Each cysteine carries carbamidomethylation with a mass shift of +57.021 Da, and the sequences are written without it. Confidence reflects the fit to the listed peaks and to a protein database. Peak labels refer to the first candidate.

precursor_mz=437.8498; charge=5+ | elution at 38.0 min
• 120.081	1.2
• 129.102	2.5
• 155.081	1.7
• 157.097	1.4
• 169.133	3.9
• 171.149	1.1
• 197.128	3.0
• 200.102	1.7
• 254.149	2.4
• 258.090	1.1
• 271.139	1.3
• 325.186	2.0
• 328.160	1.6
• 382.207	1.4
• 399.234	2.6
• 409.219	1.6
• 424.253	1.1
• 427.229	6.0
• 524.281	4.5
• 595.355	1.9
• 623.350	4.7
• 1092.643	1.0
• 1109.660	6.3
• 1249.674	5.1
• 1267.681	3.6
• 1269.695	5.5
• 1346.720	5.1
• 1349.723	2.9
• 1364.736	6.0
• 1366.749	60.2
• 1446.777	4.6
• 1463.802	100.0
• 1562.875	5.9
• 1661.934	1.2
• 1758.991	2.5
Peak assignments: 120.081 is immonium F; 129.102 is a2; 155.081 is GP internal; 157.097 is b2; 197.128 is y3++; 200.102 is GAA internal; 254.149 is GPV internal; 258.090 is PC internal; 271.139 is GAAA internal; 325.186 is AGPV internal; 399.234 is a6; 409.219 is b6-H2O; 427.229 is b6; 524.281 is b7; 595.355 is a8; 623.350 is b8; 1092.643 is y9-NH3; 1109.660 is y9; 1269.695 is y10; 1349.723 is y11-NH3; 1366.749 is y11; 1446.777 is y12-NH3; 1463.802 is y12; 1562.875 is y13; 1661.934 is y14; 1758.991 is y15
Top candidate: VGAAAGPVVPPCPGRIRHFKV, probability 90%
Elemental formula: C99H161N31O23S | Calculated mass: 2184.2102 Da | Precursor mass error: +1.1 ppm | Intensity explained: 89% | Bonds covered: 9 of 20 | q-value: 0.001 | Protein's organism: Homo sapiens

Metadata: The origin of the sample is Homo sapiens. Experimental condition: material: jejunum biopsy tissue; extract: peptides, guanidine HCl homogenate, acetonitrile precipitation, HLB solid phase extraction, reduced and alkylated. Sample preparation did not include digestion with a protease. Measurements were performed with Q Exactive as the instrument.